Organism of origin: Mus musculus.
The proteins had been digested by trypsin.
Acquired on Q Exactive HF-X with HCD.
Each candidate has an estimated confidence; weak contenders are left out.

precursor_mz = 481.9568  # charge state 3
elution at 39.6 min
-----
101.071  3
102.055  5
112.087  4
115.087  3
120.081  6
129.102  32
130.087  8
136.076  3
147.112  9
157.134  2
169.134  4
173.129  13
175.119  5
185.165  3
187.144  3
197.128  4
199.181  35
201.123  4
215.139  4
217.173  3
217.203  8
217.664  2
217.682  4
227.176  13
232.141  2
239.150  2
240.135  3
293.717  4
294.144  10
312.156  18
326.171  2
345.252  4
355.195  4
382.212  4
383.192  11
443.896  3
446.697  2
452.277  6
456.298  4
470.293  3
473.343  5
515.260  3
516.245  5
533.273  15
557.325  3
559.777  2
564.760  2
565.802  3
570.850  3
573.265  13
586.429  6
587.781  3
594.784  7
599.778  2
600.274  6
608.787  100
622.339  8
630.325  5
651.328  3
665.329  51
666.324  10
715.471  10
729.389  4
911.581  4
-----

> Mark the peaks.
y1 +K 147.11, y3 +VV 345.25, y3^2 173.13, y4 +K 473.34, y5 +I 586.43, y5^2 293.72, y6 +E 715.47, y8 +PV 911.58, y8^2 456.30, b4 533.27, b5 +P 630.33, b6 +V 729.39, y1-H2O 129.10, y1-NH3 130.09, b2-H2O 239.15, b2-NH3 240.14, b2-H2O^2 120.08, b4-H2O 515.26, b4-NH3 516.25, int EPV 326.17, int VEIK 470.29, imm. Q 101.07, imm. E 102.06

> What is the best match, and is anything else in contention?
KQFEPVEIKVVK
Posterior probability: 0.99

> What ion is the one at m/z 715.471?
The peak at m/z 715.471 belongs to y6, i.e. the last 6 residues (EIKVVK), charge 1+.

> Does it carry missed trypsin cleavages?
Yes; the enzyme missed 2, after K1 and K9.